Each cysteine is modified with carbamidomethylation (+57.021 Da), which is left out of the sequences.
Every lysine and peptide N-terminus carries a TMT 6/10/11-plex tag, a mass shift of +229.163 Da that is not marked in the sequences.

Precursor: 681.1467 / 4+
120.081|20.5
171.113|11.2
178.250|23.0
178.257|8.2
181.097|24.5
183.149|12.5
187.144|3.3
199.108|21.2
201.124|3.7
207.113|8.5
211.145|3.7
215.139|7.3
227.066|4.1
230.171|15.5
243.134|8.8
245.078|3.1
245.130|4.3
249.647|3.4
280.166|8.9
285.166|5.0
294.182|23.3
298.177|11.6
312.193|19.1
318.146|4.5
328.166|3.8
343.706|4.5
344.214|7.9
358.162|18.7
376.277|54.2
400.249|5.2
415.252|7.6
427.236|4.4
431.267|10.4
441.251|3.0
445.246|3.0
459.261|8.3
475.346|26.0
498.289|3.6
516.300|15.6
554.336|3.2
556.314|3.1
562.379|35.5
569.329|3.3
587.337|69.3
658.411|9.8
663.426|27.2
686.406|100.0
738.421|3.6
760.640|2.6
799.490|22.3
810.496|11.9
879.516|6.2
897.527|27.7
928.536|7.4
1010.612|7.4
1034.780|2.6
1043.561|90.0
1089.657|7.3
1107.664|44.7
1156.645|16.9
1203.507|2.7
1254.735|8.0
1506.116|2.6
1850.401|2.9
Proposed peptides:
1) NATAVLEDIPTIFPISFTSVK - very high
Mass error: +6.3 ppm | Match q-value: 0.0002 | Protein: D-lactate dehydrogenase (cytochrome) (Dhaf_3228, B8G1J4) | Residues: 379-399 | Stretches of unproven order: P10-I12
Annotated peaks:
y1: 376.277
y2: 475.346
y3: 562.379
y4: 663.426
y5: 810.496
y6: 897.527
y7: 1010.612
y8: 1107.664
y8^2: 554.336
y9: 1254.735
b1: 344.214
b2: 415.252
b3: 516.300
b4: 587.337
b5: 686.406
b6: 799.490
b7: 928.536
b8: 1043.561
b9: 1156.645
y6-H2O: 879.516
y8-H2O: 1089.657
b3-H2O: 498.289
b4-H2O: 569.329
a5: 658.411
internal AV: 171.113
internal PT-H2O: 181.097
internal IP-CO: 183.149
internal TI-CO: 187.144
internal PT: 199.108
internal IS: 201.124
internal IP: 211.145
internal TI: 215.139
internal ED-H2O: 227.066
internal LE: 243.134
internal ED: 245.078
internal FP: 245.130
internal PIS-H2O: 280.166
internal IPT-H2O: 294.182
internal PIS: 298.177
internal IPT: 312.193
internal LED: 358.162
internal FPIS: 445.246
internal PTIF: 459.261
internal PTIFP: 556.314
immonium F: 120.081
cleaved tag: 230.171

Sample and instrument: The specimen is from Desulfitobacterium hafniense DCB-2. Conditions of this sample: strain: DCB-2; material: cells; extract: OFF-Gel peptide fraction; fraction: 02. Digestion was done with trypsin. Note that the data were acquired on Orbitrap Fusion Lumos with HCD fragmentation.